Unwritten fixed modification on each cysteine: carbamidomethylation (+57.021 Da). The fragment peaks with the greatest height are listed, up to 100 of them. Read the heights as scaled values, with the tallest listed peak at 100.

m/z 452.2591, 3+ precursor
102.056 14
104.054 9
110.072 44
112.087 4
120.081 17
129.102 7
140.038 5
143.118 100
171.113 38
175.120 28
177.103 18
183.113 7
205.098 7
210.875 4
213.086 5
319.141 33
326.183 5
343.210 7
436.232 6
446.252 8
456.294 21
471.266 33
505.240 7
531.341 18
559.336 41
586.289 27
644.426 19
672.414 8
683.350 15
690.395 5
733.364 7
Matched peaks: 175.120: y1+; 343.210: y3+; 471.266: y5+; 586.289: y6+; 683.350: y7+; 446.252: b4+; 559.336: b5+; 672.414: b6+; 326.183: y3-NH3+; 531.341: a5+; 644.426: a6+; 112.087: imm R-NH3; 120.081: imm F
Ranking:
1) RFAALIPDGAPAR	confident
Modifications: none | Mass error: +2.8 ppm | Observed mass: 1353.755 Da | Order not fixed by the main ion series: R1-A4, G9-A10, P11-A12

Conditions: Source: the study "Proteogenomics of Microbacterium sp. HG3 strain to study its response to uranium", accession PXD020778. The biological material was derived from Microbacterium sp. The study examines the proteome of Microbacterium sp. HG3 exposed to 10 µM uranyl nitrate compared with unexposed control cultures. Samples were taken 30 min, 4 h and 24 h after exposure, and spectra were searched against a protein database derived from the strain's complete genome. Sample details: strain: HG3. Cleaved with trypsin. The measurements were made on Q Exactive HF.